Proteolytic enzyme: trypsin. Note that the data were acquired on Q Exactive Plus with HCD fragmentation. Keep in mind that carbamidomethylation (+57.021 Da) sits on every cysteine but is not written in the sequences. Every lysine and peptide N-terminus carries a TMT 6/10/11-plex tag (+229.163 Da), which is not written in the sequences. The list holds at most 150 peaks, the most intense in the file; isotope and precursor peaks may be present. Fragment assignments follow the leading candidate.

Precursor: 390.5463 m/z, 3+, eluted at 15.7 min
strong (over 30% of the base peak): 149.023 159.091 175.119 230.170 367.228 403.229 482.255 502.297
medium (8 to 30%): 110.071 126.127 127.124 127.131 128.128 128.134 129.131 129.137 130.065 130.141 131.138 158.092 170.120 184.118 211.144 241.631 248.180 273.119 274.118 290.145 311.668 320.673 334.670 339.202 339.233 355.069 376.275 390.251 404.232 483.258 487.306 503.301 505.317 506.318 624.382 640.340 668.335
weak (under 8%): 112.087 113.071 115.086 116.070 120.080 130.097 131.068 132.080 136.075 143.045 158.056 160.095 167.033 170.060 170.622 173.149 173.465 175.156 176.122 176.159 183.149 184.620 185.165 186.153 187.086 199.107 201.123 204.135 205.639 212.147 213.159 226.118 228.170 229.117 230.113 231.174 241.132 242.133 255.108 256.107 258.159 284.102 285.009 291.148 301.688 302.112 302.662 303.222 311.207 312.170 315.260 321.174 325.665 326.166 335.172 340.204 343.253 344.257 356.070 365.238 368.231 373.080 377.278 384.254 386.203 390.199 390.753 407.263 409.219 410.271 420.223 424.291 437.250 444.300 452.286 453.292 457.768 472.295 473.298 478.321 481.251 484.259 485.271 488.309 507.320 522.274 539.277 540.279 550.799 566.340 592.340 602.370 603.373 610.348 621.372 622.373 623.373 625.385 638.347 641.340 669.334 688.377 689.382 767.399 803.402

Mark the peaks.
175.119 is y1; 290.145 is y2; 403.229 is y3; 502.297 is y4; 688.377 is y5; 803.402 is y6; 367.228 is b1; 184.118 is b1^2; 482.255 is b2; 241.631 is b2^2; 668.335 is b3; 334.670 is b3^2; 767.399 is b4; 158.092 is y1-17; 273.119 is y2-17; 386.203 is y3-17; 485.271 is y4-17; 325.665 is b3-18^2; 339.233 is a1; 640.340 is a3; 185.165 is int. VI-28; 201.123 is int. ID-28; 213.159 is int. VI; 229.117 is int. ID; 274.118 is int. DW-28; 302.112 is int. DW; 110.071 is imm. H; 112.087 is imm. R-17; 159.091 is imm. W; 230.170 is cleaved tag; 126.127 is reporter ion; 127.124 is reporter ion; 127.131 is reporter ion; 128.128 is reporter ion; 128.134 is reporter ion; 129.131 is reporter ion; 129.137 is reporter ion; 130.141 is reporter ion; 131.138 is reporter ion; 160.095 is imm. W+i; 176.122 is y1+i; 184.620 is b1^2+i; 231.174 is cleaved tag+i; 242.133 is b2^2+i; 291.148 is y2+i; 326.166 is b3-18^2+i; 335.172 is b3^2+i; 368.231 is b1+i; 404.232 is y3+i; 483.258 is b2+i; 484.259 is b2+2i; 503.301 is y4+i; 641.340 is a3+i; 669.334 is b3+i; 689.382 is y5+i

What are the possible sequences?
1. HDWVIDR (confidence 0.99)

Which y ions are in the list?
y1, y2, y3, y4, y5 and y6.

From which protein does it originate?
Putative holocytochrome-c1 synthase (CTHT_0020930_2, P9WES7, Chaetomium thermophilum), residues 230 to 236.

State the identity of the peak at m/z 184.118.
Ion b1^2 is the peak at m/z 184.118: the first residue (H), charge 2+.

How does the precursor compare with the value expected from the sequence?
Computed m/z 390.5470, giving -1.8 ppm error.